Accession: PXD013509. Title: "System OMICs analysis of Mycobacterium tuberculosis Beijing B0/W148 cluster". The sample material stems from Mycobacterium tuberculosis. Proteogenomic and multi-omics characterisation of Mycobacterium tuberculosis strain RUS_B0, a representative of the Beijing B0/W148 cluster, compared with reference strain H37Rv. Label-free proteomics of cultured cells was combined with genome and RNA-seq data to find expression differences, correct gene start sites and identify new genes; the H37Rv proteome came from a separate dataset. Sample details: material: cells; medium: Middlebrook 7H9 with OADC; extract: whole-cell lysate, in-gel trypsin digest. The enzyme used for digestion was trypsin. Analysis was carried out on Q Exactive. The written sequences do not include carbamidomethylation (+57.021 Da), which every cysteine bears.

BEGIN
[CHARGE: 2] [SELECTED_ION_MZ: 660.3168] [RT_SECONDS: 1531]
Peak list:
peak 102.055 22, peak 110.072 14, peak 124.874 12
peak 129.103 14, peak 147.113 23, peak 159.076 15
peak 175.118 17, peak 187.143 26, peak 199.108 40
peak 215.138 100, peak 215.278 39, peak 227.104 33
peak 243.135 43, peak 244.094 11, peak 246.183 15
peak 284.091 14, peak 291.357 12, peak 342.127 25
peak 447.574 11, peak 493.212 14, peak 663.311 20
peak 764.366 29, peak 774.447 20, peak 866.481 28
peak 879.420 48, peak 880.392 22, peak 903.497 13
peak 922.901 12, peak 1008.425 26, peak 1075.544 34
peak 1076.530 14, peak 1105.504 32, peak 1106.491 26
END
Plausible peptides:
#1 LTPEDTGLCSAR, probability 90%
Modified residues: only the fixed ones | Chemical formula: C53H90N16O21S | Theoretical neutral mass: 1318.6187 Da | Error: +0.3 ppm | Backbone bonds with an ion: 6 of 11 | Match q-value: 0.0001 | Order not shown by the fragments: L1-T2, E4-D5, G7-L8, C9-A11
Fragment assignments:
imm E: 102.055
y1: 175.118
a2: 187.143
b2: 215.138
int(PED): 342.127
y4: 493.212
y6: 663.311
y7: 764.366
y9: 1008.425
y10: 1105.504